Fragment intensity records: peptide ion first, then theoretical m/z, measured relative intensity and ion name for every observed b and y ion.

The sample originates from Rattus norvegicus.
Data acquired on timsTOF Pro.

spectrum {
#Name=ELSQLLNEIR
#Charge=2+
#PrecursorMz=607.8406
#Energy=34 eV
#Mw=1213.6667
- (243.134, 19) "b2"
- (330.166, 28) "b3"
- (458.225, 27) "b4"
- (531.289, 39) "y4"
- (571.309, 28) "b5"
- (644.373, 100) "y5"
- (757.457, 45) "y6"
- (885.515, 34) "y7"
- (927.478, 17) "b8"
- (972.547, 29) "y8"
}

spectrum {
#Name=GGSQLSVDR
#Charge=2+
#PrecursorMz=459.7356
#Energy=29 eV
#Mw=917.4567
- (290.146, 15) "y2"
- (389.214, 53) "y3"
- (443.225, 24) "b5"
- (476.246, 73) "y4"
- (589.330, 100) "y5"
- (717.389, 40) "y6"
- (804.421, 17) "y7"
}

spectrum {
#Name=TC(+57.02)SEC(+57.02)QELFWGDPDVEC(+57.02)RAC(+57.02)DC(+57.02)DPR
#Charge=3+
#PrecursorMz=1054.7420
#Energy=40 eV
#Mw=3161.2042
- (272.172, 69) "y2"
- (349.118, 86) "b3"
- (478.160, 91) "b4"
- (547.229, 52) "y4"
- (825.327, 71) "y13++"
- (911.351, 95) "y15++"
- (1004.391, 94) "y16++"
- (1077.925, 100) "y17++"
- (1134.467, 58) "y18++"
- (1155.445, 78) "b9"
- (1263.018, 62) "y20++"
- (1308.498, 69) "b21++"
- (1341.524, 15) "b10"
- (1513.572, 69) "b12"
}